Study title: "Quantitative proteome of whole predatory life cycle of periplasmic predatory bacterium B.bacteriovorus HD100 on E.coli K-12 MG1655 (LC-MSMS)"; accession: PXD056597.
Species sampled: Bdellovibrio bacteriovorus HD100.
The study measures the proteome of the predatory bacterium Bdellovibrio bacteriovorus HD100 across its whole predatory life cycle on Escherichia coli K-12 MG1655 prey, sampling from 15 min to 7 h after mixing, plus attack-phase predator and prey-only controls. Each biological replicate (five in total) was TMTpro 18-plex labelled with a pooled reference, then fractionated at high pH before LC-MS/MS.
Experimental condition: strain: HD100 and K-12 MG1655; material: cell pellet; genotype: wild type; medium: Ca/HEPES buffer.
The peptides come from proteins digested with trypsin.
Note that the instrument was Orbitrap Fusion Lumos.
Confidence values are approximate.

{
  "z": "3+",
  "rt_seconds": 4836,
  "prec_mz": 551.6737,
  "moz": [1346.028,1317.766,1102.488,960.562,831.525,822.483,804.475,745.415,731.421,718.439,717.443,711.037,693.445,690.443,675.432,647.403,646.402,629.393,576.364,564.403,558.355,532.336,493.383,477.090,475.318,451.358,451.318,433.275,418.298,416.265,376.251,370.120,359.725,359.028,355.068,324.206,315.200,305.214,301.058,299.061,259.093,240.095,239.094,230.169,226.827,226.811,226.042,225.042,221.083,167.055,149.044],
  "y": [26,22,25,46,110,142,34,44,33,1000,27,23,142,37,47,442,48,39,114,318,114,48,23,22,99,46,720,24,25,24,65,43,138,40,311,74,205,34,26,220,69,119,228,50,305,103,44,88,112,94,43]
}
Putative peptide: (tmtpro)-ATGLALEELK(tmtpro)
Match confidence: 0.98
Modifications: a TMTpro tag on the N-terminus and a TMTpro tag on K10
Chemical formula: C62[13C]14H131N13[15N]4O22
Monoisotopic mass: 1652.0006 Da
Matched intensity: 52%
Cleavages seen: 7 of 9
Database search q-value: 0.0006
Order not shown by the fragments: T2-L4
Assignments: int. EE at 259.093, tag ion at 305.214, b1 at 376.251, y1 at 451.318, y2 at 564.403, b4-H2O at 629.393, b4 at 647.403, y3-H2O at 675.432, a5 at 690.443, y3 at 693.445, b5 at 718.439, y4-H2O at 804.475, y4 at 822.483, b6 at 831.525, b7 at 960.562